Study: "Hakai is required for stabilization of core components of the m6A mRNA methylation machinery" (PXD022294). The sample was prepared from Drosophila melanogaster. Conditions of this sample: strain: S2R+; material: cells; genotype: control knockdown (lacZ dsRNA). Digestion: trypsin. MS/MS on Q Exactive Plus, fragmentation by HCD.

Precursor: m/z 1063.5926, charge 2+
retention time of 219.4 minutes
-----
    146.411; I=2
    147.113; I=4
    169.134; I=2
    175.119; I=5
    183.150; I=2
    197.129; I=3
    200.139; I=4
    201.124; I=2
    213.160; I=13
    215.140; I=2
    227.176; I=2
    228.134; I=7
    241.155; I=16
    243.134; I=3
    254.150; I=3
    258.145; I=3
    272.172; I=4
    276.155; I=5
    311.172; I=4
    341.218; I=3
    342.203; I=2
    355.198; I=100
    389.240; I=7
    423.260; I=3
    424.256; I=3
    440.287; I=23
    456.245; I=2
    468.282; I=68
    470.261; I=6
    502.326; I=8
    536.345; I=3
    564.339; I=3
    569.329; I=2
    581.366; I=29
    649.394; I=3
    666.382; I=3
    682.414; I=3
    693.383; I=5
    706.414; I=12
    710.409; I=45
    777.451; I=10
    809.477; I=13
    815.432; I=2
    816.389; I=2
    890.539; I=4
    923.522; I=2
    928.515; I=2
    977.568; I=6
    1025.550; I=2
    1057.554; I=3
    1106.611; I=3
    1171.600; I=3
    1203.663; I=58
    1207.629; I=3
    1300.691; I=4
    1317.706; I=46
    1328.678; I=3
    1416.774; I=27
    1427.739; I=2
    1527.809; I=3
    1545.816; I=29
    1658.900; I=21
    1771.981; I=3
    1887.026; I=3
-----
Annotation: 147.113: y1, 276.155: y2, 389.240: y3, 502.326: y4, 649.394: y5, 706.414: y6, 777.451: y7, 890.539: y8, 977.568: y9, 1106.611: y10, 1203.663: y11, 1317.706: y12, 1416.774: y13, 1545.816: y14, 1658.900: y15, 1771.981: y16, 241.155: b2, 355.198: b3, 468.282: b4, 581.366: b5, 710.409: b6, 809.477: b7, 923.522: b8, 258.145: y2-H2O, 1300.691: y12-NH3, 1527.809: y14-H2O, 564.339: b5-NH3, 693.383: b6-NH3, 213.160: a2, 440.287: a4, 682.414: a6, 200.139: internal-LN-CO, 201.124: internal-SL, 215.140: internal-LE-CO, 227.176: internal-IL, 228.134: internal-LN, 243.134: internal-LE, 311.172: internal-VNP, 341.218: internal-LNI, 342.203: internal-LEV, 456.245: internal-LEVN, 470.261: internal-NILE
Match: [+26.0157]-TLNILEVNPESLAGFLLEK (fairly high)
Mods: an acetaldehyde adduct on the N-terminus
Precursor error: +1.7 ppm
Intensity explained: 91%
From protein: LP02352p (Dmel\CG18596, Q9VD22)
Location: 1037-1055
Precursor neutral mass: 2125.171 Da